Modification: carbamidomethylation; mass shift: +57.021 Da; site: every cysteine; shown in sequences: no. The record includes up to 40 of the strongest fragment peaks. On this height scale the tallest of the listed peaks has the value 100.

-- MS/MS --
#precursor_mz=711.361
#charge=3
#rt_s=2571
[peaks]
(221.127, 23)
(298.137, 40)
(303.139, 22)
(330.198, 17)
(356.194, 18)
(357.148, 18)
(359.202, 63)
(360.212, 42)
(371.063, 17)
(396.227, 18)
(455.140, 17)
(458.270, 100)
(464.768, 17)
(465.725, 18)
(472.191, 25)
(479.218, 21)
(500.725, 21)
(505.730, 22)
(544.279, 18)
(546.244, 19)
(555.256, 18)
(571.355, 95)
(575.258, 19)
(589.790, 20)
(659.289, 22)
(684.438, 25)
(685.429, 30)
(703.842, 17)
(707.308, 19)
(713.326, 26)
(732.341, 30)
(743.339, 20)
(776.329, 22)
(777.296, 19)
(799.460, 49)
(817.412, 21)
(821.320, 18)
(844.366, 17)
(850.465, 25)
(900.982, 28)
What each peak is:
* 221.13 = y4-NH3++
* 359.20 = y3
* 396.23 = b4-H2O
* 458.27 = y4
* 464.77 = y8-H2O++
* 571.36 = y5
* 684.44 = y6
* 713.33 = b7-H2O
* 799.46 = y7
Top hit: VSNIEMGPEGATFDIIVSPR, 0.90
Molecular formula: C93H150N24O31S; Share of listed intensity explained: 38%; Cleavages seen: 5 of 19; Protein's organism: Caulobacter vibrioides; Measured neutral mass: 2131.061 Da; Order not shown by the fragments: V1-F13, S18-R20

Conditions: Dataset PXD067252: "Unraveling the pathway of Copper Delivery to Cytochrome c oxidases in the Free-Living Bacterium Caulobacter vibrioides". Taxonomy: Caulobacter vibrioides NA1000. Experimental condition: strain: NA1000; material: whole cells. Protease: trypsin. The instrument in this experiment was timsTOF Pro.